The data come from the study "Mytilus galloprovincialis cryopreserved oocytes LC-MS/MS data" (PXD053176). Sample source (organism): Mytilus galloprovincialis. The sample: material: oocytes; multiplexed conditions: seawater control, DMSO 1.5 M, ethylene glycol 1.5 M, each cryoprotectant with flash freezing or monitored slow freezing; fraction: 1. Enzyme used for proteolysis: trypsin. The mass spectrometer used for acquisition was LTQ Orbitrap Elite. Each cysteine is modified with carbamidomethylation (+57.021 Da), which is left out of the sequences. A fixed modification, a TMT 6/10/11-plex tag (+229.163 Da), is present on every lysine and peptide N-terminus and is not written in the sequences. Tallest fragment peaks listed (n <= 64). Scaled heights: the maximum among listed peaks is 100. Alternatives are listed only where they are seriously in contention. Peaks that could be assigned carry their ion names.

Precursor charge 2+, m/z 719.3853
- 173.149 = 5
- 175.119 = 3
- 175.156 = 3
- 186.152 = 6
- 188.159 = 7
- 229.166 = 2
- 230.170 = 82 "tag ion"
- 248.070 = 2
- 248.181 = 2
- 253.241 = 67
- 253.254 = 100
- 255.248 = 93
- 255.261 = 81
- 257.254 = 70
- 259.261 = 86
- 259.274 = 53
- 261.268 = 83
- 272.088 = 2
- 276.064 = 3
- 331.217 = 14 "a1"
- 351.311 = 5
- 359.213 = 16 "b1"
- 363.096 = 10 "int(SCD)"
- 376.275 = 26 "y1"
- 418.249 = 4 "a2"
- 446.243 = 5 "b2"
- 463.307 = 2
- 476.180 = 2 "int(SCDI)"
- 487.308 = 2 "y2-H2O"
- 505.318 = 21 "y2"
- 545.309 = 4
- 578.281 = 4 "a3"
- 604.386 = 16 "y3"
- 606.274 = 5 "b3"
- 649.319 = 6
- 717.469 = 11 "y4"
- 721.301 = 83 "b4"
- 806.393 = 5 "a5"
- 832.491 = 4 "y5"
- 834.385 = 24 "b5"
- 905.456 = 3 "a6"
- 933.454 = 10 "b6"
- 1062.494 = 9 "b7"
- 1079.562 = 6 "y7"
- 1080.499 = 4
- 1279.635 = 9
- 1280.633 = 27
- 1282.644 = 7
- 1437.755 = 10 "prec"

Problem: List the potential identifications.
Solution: ESCDIVEK 99%

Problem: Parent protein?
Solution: beta-N-acetylhexosaminidase (MGAL_10B014760, A0A8B6EN05), residues 391 to 398; the same sequence is also encoded elsewhere (other genes: 1).

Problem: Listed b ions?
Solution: b1, b2, b3, b4, b5, b6 and b7.

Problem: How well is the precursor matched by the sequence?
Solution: The calculated m/z comes out at 719.3866, for an error of -1.8 ppm.

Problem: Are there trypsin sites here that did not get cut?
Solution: No.